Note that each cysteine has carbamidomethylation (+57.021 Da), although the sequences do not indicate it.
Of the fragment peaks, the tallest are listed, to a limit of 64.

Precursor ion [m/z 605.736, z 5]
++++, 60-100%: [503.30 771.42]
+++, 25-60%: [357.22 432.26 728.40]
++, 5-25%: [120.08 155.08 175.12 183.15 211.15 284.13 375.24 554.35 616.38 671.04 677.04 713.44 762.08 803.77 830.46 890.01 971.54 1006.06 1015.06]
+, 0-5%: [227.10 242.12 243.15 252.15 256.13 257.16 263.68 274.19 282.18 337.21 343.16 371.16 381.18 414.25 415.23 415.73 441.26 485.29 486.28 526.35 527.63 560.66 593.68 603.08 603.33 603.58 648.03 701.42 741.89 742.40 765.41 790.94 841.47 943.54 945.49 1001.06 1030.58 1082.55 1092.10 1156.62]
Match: GRVQLFEISLSHGRVVYSPGEPLAGTVR - confident
Molecular formula: C135H218N40O39; Matched intensity: 91%; Backbone bonds with an ion: 19 of 27; From protein: Arrestin domain-containing protein 1 (ARRDC1, Q8N5I2); Protein positions: 2-29; Observed mass: 3023.644 Da
Ions assigned: y1 = 175.12, y2 = 274.19, y3 = 375.24, y4 = 432.26, y5 = 503.30, y5++ = 252.15, y6 = 616.38, y7 = 713.44, y7++ = 357.22, b4 = 441.26, b5 = 554.35, b6 = 701.42, b7 = 830.46, b7++ = 415.73, b8 = 943.54, b9 = 1030.58, b14++ = 790.94, b14+++ = 527.63, b15+++ = 560.66, b16++ = 890.01, b16+++ = 593.68, b17++ = 971.54, b17+++ = 648.03, b18++ = 1015.06, b18+++ = 677.04, b20++ = 1092.10, b20+++ = 728.40, b21++ = 1156.62, b21+++ = 771.42, b22+++ = 803.77, b23+++ = 841.47, y2-NH3 = 257.16, y4-H2O = 414.25, y4-NH3 = 415.23, y5-H2O = 485.29, y5-NH3 = 486.28, y5-H2O++ = 243.15, b18-H2O++ = 1006.06, a5 = 526.35, internal PG = 155.08, internal PL-CO = 183.15, internal PL = 211.15, internal EP = 227.10, internal SPG = 242.12, internal PLA = 282.18, internal PGE = 284.13, internal SPGE = 371.16, internal PGEP = 381.18, immonium F = 120.08

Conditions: The sample comes from Homo sapiens. Peptides were produced with trypsin as the protease. Fragmentation by HCD.